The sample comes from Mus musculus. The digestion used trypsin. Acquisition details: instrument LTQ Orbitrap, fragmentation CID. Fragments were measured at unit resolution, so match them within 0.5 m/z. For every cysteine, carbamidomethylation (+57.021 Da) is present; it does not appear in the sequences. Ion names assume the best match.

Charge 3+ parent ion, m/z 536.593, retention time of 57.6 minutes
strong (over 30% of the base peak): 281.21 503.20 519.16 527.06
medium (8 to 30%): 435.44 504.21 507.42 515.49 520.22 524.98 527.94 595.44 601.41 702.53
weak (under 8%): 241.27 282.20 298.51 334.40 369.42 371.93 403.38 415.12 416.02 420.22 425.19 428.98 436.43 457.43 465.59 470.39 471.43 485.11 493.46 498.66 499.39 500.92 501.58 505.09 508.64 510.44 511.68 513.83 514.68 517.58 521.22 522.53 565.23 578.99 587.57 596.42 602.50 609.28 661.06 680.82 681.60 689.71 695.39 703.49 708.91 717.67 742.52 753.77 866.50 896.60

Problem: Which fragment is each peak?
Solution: 435.44 -> y3+, 436.43 -> y3+ isotope, 503.20 -> y12+++, 595.44 -> y4+, 695.39 -> b6+, 742.52 -> y5+, 866.50 -> b8+

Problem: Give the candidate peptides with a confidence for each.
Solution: TEEHVVGNFCFLR
Estimated probability: 99%

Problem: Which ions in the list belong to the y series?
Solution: y3, y4, y5 and y12.

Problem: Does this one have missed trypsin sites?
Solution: No.

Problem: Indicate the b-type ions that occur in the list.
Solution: b6 and b8.